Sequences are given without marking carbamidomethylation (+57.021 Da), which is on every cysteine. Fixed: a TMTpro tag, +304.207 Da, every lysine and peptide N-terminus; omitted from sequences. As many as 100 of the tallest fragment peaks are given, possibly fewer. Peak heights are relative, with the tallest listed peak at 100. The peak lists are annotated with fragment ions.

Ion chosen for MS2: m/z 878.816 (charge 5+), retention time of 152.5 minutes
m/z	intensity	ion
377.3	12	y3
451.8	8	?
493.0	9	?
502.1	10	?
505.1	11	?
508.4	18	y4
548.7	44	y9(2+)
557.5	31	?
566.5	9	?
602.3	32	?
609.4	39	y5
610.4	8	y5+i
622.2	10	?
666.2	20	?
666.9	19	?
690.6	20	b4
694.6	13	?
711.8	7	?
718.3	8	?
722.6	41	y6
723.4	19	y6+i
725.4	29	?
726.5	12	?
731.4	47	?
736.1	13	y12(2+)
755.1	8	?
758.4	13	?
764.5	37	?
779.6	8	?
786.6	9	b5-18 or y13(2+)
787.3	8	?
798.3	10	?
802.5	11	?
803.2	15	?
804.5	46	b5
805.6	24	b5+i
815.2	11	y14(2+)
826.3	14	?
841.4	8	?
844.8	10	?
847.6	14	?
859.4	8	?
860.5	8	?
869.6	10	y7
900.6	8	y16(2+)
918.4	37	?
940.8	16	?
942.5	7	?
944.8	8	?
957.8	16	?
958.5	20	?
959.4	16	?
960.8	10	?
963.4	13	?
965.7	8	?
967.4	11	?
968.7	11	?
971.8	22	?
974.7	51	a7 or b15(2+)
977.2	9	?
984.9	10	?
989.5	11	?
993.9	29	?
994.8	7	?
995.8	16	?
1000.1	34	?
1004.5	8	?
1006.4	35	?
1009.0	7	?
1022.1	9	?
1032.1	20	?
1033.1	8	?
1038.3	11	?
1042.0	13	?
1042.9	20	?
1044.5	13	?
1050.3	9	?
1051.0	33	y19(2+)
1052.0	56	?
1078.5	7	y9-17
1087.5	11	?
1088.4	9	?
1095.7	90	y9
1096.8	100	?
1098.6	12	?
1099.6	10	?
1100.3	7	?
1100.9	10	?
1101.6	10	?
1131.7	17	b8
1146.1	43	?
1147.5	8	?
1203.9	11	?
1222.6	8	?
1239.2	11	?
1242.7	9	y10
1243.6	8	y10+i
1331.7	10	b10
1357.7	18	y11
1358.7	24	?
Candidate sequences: {"SLGQNPTEAELQDM[Oxidation]INEVDADGNGTIDFPEFLTMMAR": "firm"}
Modifications: oxidation on M14
Formula: C180[13C]7H294N46[15N]2O67S3
Monoisotopic mass: 4389.0412 Da
Share of listed intensity explained: 31%
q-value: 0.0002

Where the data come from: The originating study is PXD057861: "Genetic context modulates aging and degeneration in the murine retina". Taxon: Mus musculus. Experimental condition: material: retina; mixed conditions: nine mouse strains at 4, 12 and 18 months, both sexes, plus pooled carrier channel. Proteolytic enzyme: trypsin. For these measurements the instrument was Orbitrap Eclipse and fragmentation was done by CID. Fragment tolerance: 0.5 m/z.